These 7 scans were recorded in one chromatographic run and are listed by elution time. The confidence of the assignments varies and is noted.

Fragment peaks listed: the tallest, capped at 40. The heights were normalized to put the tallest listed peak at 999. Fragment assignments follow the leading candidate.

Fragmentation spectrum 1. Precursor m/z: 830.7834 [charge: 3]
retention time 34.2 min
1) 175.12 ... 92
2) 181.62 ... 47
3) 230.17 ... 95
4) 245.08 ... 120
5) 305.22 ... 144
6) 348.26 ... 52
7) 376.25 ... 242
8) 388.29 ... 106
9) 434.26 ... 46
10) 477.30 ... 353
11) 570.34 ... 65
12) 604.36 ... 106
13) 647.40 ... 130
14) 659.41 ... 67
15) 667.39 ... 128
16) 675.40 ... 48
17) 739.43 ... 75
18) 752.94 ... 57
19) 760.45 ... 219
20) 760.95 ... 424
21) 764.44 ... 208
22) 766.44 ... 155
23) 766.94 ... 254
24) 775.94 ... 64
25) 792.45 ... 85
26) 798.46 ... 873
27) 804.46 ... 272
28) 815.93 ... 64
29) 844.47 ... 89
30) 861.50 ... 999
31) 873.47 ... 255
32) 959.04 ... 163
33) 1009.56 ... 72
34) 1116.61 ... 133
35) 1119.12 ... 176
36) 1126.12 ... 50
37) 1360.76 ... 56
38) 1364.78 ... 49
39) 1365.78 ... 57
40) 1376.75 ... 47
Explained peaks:
y1 175.12
y5 570.34
y6 667.39
y7 764.44
y8 861.50
y9++ 647.40
y11++ 760.45
b1 376.25
b2 477.30
b4 675.40
y8-NH3 844.47
b6-H3PO4 873.47
b9-H3PO4++ 766.44
a1 348.26
internal PEK[TMTpro] 659.41
tag ion 305.22
b9-H3PO4++ M+1 766.94
Best hit: [TMTpro]-ATPTES[Phospho]PEK[TMTpro]PPPPAVQR - 99%

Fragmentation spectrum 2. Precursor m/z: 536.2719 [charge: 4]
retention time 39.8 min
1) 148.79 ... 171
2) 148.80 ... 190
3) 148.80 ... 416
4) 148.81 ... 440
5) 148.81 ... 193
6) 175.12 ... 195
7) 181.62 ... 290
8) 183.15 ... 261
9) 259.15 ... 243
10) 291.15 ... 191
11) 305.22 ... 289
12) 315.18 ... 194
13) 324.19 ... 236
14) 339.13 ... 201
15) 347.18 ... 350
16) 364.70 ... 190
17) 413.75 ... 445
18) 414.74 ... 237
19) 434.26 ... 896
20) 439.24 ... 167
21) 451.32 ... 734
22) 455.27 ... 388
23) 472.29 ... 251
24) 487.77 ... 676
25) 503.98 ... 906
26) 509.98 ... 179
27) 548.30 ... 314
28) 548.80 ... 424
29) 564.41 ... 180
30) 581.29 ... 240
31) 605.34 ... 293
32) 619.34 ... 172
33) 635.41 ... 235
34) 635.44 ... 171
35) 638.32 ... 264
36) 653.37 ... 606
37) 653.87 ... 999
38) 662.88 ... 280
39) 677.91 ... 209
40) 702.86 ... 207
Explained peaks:
y1 175.12
y4 472.29
y7++ 413.75
b1 434.26
b2 581.29
b3 638.32
y10-H3PO4++ 548.30
y12-H3PO4++ 653.37
tag ion 305.22
y10-H3PO4++ M+1 548.80
Best hit: [TMTpro]-EM[Oxidation]GTPLADT[Phospho]PTRPVTR - 95%

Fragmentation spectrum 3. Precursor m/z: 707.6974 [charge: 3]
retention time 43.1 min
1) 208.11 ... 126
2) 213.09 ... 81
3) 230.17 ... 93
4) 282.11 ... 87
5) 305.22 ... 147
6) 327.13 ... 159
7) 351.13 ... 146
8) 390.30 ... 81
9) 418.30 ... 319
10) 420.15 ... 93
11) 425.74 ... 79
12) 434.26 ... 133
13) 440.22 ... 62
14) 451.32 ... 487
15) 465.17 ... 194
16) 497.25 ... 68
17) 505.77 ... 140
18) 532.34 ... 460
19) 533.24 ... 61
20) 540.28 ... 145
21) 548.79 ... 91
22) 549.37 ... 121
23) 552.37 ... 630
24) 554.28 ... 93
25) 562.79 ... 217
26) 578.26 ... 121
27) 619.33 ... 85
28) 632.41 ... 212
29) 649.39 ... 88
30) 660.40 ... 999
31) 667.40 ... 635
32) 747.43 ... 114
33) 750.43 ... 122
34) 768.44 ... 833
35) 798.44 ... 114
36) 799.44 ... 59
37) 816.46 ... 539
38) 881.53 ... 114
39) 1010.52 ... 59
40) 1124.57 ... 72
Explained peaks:
y1 451.32
y2 552.37
y3 667.40
y4 768.44
y5 881.53
b1 418.30
b2 532.34
b3 660.40
b4 747.43
y3-H2O 649.39
y4-H2O 750.43
b5-H3PO4 816.46
a1 390.30
a3 632.41
internal PD 213.09
internal PDN 327.13
internal PDNL 440.22
tag ion 305.22
Best hit: [TMTpro]-LNQSS[Phospho]PDNLTDTK[TMTpro] - 98%

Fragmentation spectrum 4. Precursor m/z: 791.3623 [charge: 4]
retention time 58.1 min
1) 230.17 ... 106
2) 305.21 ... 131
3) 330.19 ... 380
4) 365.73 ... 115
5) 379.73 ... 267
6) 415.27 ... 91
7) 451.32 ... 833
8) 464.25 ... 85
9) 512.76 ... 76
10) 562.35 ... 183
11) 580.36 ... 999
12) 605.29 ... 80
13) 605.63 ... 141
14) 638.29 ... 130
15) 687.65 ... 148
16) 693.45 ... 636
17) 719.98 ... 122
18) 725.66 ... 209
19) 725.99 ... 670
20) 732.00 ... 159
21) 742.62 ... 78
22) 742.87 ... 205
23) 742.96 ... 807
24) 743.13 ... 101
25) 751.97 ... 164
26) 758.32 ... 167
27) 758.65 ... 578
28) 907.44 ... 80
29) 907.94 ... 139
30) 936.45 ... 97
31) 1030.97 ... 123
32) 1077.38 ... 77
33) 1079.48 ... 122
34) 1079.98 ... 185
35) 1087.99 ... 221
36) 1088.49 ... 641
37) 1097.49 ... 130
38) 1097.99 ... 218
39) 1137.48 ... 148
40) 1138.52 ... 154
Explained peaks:
y1 451.32
y2 580.36
y3 693.45
b3-H3PO4++ 330.19
b4-H3PO4++ 379.73
b6-H3PO4++ 512.76
b16-H3PO4++ 1079.48
a2 562.35
tag ion 305.21
b16-H3PO4++ M+1 1079.98
Best hit: [TMTpro]-RES[Phospho]VVS[Phospho]GDDRAEEDMDDVLEK[TMTpro] - 90%

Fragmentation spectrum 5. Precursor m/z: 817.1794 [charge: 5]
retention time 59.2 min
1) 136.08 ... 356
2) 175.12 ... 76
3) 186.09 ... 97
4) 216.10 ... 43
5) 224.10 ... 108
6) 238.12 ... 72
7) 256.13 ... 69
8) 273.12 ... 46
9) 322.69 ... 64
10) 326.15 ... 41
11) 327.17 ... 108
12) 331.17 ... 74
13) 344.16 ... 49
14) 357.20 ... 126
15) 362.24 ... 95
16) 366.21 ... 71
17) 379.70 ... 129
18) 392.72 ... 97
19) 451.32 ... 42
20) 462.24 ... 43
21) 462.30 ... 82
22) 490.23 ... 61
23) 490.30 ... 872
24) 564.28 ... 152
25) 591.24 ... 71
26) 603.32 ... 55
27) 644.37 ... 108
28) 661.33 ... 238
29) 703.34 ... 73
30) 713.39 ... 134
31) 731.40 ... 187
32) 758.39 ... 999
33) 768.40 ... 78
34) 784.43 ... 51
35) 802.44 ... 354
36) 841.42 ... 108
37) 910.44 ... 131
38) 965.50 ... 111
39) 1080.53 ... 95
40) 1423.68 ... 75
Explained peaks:
y1 175.12
y4 564.28
y5 661.33
y5++ 331.17
y6 758.39
y6++ 379.70
b1 362.24
b2 490.30
b4 644.37
b5 731.40
b6 802.44
b7 965.50
b8 1080.53
b12 1423.68
y7-H3PO4 841.42
b5-H2O 713.39
b6-H2O 784.43
a2 462.30
internal GQ 186.09
internal SQ 216.10
internal PSA-H2O 238.12
internal PSA 256.13
internal SQG 273.12
internal PSAA 327.17
internal GTGQ 344.16
internal PSAAY 490.23
internal PGSAYD 591.24
internal PSAAYL 603.32
Imm-Y 136.08
Best hit: [TMTpro]-GQPGSAYDGTGQPSAAYLSMSQGAVANANST[Phospho]PPPYER - 70%; else [TMTpro]-GQPGSAYDGTGQPSAAYLSMSQGAVANANS[Phospho]TPPPYER - 10%

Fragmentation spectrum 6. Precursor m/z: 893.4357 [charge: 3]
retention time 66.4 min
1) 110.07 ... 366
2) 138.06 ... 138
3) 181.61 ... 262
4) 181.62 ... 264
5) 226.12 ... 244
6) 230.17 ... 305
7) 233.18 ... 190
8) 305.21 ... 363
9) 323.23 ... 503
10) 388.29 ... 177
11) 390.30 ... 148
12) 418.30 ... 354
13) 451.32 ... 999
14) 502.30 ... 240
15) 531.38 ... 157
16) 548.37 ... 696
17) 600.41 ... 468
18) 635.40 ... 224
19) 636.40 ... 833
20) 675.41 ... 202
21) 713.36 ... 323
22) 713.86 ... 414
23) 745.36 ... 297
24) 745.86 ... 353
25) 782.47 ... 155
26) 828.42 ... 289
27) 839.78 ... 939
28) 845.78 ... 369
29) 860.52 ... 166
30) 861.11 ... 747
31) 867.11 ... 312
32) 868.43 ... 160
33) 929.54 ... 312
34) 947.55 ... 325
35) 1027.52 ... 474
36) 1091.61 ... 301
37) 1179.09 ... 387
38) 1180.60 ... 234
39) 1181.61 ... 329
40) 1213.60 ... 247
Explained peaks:
y1 451.32
y2 548.37
y3 635.40
y4 782.47
y7 1091.61
b10-H3PO4++ 745.36
tag ion 305.21
b10-H3PO4++ M+1 745.86
Best hit: [TMTpro]-EEC[Carbamidomethyl]PRPM[Oxidation]SIS[Phospho]PPDFSPK[TMTpro] - 80%; else [TMTpro]-EEC[Carbamidomethyl]PRPM[Oxidation]S[Phospho]ISPPDFSPK[TMTpro] - 10%

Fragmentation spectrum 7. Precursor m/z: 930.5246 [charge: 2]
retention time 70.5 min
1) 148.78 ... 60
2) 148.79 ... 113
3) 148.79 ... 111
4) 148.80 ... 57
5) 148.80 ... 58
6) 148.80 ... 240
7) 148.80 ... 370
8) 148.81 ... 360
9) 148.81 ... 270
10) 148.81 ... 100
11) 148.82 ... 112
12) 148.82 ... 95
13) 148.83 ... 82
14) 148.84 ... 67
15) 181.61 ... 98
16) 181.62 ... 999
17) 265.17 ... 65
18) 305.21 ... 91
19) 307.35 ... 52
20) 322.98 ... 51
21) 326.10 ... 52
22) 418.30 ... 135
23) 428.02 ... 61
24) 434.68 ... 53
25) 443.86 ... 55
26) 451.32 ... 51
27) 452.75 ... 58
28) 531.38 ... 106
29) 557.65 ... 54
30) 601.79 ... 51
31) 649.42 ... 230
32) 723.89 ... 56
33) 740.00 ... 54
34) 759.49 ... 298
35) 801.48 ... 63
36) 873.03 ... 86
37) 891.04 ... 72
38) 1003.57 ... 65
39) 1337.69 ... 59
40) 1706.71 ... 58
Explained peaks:
y1 451.32
y3 649.42
b1 418.30
b2 531.38
b4 759.49
y7-H3PO4 1003.57
tag ion 305.21
Best hit: [TMTpro]-LLLDPSST[Phospho]PTK[TMTpro] - 50%; else [TMTpro]-LLLDPS[Phospho]STPTK[TMTpro] - 25%; else [TMTpro]-LLLDPSS[Phospho]TPTK[TMTpro] - 25%

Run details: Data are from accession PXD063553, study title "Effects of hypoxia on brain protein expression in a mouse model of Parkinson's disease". Derived from Mus musculus. The study tests whether chronic continuous hypoxia (11% oxygen) prevents neurodegeneration in a mouse Parkinson's disease model made by intrastriatal injection of alpha-synuclein preformed fibrils, with alpha-synuclein monomer as the control. Substantia nigra proteomes and phosphoproteomes from four groups (monomer or fibril injection, each under normoxia or hypoxia) were quantified by TMTpro multiplexing. Experimental condition: strain: C57BL/6J; material: substantia nigra; extract: phosphopeptide enrichment (Fe-NTA); method: TMTpro multiplex, Orbitrap LC-MS/MS; mixed conditions: alpha-synuclein monomer or preformed fibril injection, normoxia (21% oxygen) or hypoxia (11% oxygen). Enzyme: trypsin. Fragmentation type: HCD.